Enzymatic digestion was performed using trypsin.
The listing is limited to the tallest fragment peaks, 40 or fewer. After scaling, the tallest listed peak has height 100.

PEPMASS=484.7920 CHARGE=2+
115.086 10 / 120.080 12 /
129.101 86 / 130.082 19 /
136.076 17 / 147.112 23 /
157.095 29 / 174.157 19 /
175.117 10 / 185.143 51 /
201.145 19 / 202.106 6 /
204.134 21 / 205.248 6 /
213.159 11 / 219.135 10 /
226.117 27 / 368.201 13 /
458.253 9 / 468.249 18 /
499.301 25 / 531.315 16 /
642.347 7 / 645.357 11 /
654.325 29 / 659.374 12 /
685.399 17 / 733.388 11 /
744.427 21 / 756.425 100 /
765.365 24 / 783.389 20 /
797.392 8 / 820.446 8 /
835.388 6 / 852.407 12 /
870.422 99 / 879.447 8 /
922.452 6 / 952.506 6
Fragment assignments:
| m/z | ion |
|---|---|
| 147.112 | y1 |
| 531.315 | y5 |
| 659.374 | y6 |
| 756.425 | y7 |
| 213.159 | b2 |
| 129.101 | y1-18 |
| 642.347 | y6-17 |
Plausible peptides:
#1 VLPQLEAAK (99%)
Modified residues: none
Formula: C44H77N11O13
Calculated monoisotopic mass: 967.5702 Da
Backbone bonds with an ion: 4 of 8
Observed mass: 967.569 Da
Termini: one end was not made by the enzyme
Residues whose order the peaks leave open: V1-L2, L5-A8